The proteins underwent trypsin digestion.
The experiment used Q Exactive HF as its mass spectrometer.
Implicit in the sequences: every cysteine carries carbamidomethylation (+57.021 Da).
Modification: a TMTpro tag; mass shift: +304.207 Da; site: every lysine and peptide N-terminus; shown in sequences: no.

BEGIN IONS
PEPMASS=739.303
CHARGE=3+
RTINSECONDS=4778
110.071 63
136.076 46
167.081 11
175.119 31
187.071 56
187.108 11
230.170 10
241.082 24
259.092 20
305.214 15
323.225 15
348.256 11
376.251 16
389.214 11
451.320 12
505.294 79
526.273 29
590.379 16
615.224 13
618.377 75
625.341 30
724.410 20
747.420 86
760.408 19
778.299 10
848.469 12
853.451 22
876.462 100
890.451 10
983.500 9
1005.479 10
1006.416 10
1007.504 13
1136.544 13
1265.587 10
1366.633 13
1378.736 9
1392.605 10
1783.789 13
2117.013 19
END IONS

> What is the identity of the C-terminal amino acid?
It is glycine (G).

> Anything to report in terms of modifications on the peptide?
Yes, specifically phosphorylation on S12.

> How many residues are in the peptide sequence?
16 residues long.

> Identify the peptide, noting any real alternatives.
AELEEMEETHPS[Phospho]DEEG (98%)

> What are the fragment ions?
imm(H) 110.07, y2-H2O 187.07, int. EE-H2O 241.08, int. EE 259.09, intact tag 305.21, a1 348.26, b1 376.25, b2 505.29, a3 590.38, y6-H3PO4 615.22, b3 618.38, b4 747.42, a5 848.47, b5 876.46, b14++ 1006.42, b6 1007.50, b7 1136.54, b8 1265.59, b9 1366.63

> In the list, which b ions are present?
b1, b2, b3, b4, b5, b6, b7, b8, b9 and b14.

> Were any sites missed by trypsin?
Missed sites: 0.